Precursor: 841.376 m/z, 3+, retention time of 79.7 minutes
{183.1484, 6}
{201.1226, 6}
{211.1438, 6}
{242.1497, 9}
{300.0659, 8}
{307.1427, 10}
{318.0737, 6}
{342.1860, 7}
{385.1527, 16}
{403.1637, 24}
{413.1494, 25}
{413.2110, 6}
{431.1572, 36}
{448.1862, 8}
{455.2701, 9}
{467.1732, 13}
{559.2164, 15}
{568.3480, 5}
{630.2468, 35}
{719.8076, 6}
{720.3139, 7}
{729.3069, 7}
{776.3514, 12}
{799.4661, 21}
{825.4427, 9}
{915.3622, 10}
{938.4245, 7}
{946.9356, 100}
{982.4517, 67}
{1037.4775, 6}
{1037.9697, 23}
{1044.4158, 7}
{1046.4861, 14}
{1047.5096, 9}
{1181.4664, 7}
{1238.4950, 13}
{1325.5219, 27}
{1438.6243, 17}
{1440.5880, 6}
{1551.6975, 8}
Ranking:
1. C[Pyro-carbamidomethyl]SSLQAPIMLLSGHEGEVYC[Carbamidomethyl]C[Carbamidomethyl]K (70%)
2. another sequence or form (30%)
Observed mass: 2521.106 Da
Ion assignments: 307.14 is y2; 467.17 is y3; 729.31 is y5; 915.36 is y7; 1044.42 is y8; 1181.47 is y9; 1238.50 is y10; 1325.52 is y11; 1438.62 is y12; 719.81 is y12^2; 1551.70 is y13; 776.35 is y13^2; 982.45 is y17^2; 1046.49 is y18^2; 318.07 is b3; 431.16 is b4; 559.22 is b5; 630.25 is b6; 946.94 is b18^2; 1037.48 is y18-H2O^2; 1037.97 is y18-NH3^2; 300.07 is b3-H2O; 413.15 is b4-H2O; 938.42 is b18-NH3^2; 403.16 is a4; 183.15 is internal PI-CO; 201.12 is internal SL; 211.14 is internal PI; 242.15 is internal LQ; 342.19 is internal PIM; 455.27 is internal PIML; 568.35 is internal PIMLL; 720.31 is y12^2+i

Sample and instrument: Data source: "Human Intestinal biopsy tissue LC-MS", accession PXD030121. Material from Homo sapiens was analysed. Sample conditions: material: colon biopsy tissue; clinical group: severe ulcerative colitis; treatment: none (no infliximab history). Proteins were cut into peptides with trypsin. The mass spectrometer used was Orbitrap Exploris 480, with HCD as the fragmentation method.